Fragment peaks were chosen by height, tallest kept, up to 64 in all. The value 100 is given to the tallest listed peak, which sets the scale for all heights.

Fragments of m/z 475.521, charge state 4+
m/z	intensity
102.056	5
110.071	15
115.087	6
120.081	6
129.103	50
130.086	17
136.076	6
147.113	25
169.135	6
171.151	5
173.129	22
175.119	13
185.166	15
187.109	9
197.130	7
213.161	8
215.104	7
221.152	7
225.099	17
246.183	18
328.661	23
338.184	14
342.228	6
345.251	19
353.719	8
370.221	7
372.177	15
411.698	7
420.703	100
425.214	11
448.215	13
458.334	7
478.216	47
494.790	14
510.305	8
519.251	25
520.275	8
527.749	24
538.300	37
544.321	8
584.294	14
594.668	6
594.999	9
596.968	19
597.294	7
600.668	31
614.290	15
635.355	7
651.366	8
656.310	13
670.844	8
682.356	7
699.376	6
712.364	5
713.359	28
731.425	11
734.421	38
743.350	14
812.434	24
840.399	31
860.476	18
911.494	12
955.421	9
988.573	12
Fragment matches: imm(E) at 102.056, y1-H2O at 129.103, y1-NH3 at 130.086, y1 at 147.113, y3++ at 173.129, y2 at 246.183, a3 at 342.228, y3 at 345.251, b3 at 370.221, y4 at 458.334, y9++ at 494.790, y10++ at 544.321, y16+++ at 600.668, y12++ at 651.366, b12++ at 670.844, b13-H2O++ at 712.364, b6 at 713.359, y7 at 731.425, b7 at 812.434, y8 at 860.476, b8 at 911.494, y9 at 988.573
Likeliest peptide: VNRVEDVVKEGDTIVVK (near certain)
Mods: none | Chemical formula: C82H143N23O28 | Cleavages seen: 13 of 16 | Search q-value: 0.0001 | Source protein: Polyribonucleotide nucleotidyltransferase (pnp, A0A1M6B5I4) | Precursor neutral mass: 1898.055 Da
Probably co-isolated: SLSHLPVIVDPSHATGDR (4+, m/z 476.00): y1 at 175.119, b4 at 425.214, y4 at 448.215, y5 at 519.251, b5 at 538.300, b6 at 635.355, y6 at 656.310, b7 at 734.421, y7 at 743.350, y8 at 840.399, y9 at 955.421

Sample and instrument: Sample organism: Desulfofundulus sp. TPOSR. Conditions of this sample: strain: TPOSR (DSM 110707); genome: GCF_011393055.1; material: cells; treatment: lactate (20 mM) as electron donor; time: mid-exponential phase. Peptides were produced with trypsin as the protease. How were the spectra acquired? On Orbitrap Exploris 480, using HCD.